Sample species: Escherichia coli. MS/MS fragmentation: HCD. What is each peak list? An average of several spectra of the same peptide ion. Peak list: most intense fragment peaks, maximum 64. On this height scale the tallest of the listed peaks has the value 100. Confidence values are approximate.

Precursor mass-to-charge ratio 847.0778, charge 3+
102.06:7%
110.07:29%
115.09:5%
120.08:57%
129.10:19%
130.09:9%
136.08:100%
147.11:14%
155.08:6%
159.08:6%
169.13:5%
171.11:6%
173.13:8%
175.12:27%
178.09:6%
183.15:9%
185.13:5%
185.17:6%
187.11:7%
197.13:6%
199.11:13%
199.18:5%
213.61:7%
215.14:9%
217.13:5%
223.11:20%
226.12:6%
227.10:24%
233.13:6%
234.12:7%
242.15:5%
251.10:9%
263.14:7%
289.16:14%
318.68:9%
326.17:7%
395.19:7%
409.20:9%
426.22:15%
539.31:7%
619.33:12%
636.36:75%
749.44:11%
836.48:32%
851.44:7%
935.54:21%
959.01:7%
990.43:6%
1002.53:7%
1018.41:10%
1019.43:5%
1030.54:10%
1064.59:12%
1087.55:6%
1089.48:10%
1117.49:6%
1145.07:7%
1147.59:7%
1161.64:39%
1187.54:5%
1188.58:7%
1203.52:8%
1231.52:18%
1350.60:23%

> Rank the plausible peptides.
YSDNGSTLSAVNFPEVSLPLHGGR plus a sodium ion in place of a proton (+21.982 Da), site not determined
P(correct): 99%

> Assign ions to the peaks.
ion	m/z
y1	175.12
y3	289.16
y4	426.22
y4++	213.61
y5	539.31
y6	636.36
y6++	318.68
y7	749.44
y8	836.48
y9	935.54
y10	1064.59
y11	1161.64
y22++	1145.07
y23++	1188.58
b2	251.10
b10	1018.41
b12	1231.52
y4-NH3	409.20
y6-NH3	619.33
a2	223.11
a12	1203.52
int(SA)	159.08
int(AV)	171.11
int(VS)	187.11
int(TL-H2O)	197.13
int(PE-CO)	199.11
int(TL)	215.14
int(PE)	227.10
int(PEV)	326.17
immonium E	102.06
immonium H	110.07
immonium F	120.08
immonium Y	136.08
b10 13C	1019.43